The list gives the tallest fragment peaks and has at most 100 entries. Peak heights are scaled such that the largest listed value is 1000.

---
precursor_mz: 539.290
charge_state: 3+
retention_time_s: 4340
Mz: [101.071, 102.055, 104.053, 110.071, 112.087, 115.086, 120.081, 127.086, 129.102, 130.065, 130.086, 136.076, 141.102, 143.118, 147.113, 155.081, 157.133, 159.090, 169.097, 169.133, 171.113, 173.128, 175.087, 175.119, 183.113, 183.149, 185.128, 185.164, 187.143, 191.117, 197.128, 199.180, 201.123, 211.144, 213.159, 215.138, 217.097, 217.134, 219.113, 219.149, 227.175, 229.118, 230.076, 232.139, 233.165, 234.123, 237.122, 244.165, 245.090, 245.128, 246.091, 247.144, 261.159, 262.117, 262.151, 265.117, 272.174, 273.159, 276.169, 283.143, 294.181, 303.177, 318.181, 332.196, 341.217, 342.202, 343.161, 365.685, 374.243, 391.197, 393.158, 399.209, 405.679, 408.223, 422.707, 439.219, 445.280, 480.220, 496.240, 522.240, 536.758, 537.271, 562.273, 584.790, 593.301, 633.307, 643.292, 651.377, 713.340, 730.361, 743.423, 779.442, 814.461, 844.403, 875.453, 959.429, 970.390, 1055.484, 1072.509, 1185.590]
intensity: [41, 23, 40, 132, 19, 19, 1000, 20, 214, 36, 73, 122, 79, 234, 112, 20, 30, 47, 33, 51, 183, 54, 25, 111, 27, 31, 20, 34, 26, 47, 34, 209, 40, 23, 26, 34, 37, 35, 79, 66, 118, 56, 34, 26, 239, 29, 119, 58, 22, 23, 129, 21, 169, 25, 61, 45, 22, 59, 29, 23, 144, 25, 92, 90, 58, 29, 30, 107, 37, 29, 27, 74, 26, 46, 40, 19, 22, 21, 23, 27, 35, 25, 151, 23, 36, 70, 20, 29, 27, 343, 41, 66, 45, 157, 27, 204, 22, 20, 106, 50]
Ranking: {"VAFLLLDNPAYHSR": 0.99}
Mods: none
Monoisotopic mass: 1614.8518 Da
Intensity explained: 65%
Backbone bonds with an ion: 12 of 13
Precursor neutral mass: 1614.848 Da
Interpreted peaks:
175.119  y1 +R
262.151  y2 +S
399.209  y3 +H
562.273  y4 +Y
633.307  y5 +A
730.361  y6 +P
365.685  y6++
844.403  y7 +N
422.707  y7++
959.429  y8 +D
480.220  y8++
1072.509  y9 +L
536.758  y9++
1185.590  y10 +L
593.301  y10++
171.113  b2 +VA
318.181  b3 +F
713.340  y6-NH3
1055.484  y9-NH3
584.790  y10-NH3++
143.118  a2
141.102  internal-PA-CO
169.097  internal-PA
191.117  internal-AF-CO
199.180  internal-LL-CO
201.123  internal-LD-CO
219.113  internal-AF
227.175  internal-LL
229.118  internal-LD
230.076  internal-DN
233.165  internal-FL-CO
261.159  internal-FL
332.196  internal-AFL
342.202  internal-LLD
343.161  internal-LDN
374.243  internal-FLL
445.280  internal-AFLL
110.071  Imm-H
112.087  Imm-R-NH3
120.081  Imm-F
136.076  Imm-Y

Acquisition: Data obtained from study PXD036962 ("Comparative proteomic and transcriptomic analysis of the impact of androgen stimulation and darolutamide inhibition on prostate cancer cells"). Biological source: Homo sapiens. Sample details: strain: VCaP; material: prostate cancer cell line. Peptides were generated by digestion with trypsin. Spectra from Q Exactive Plus, fragmentation method HCD.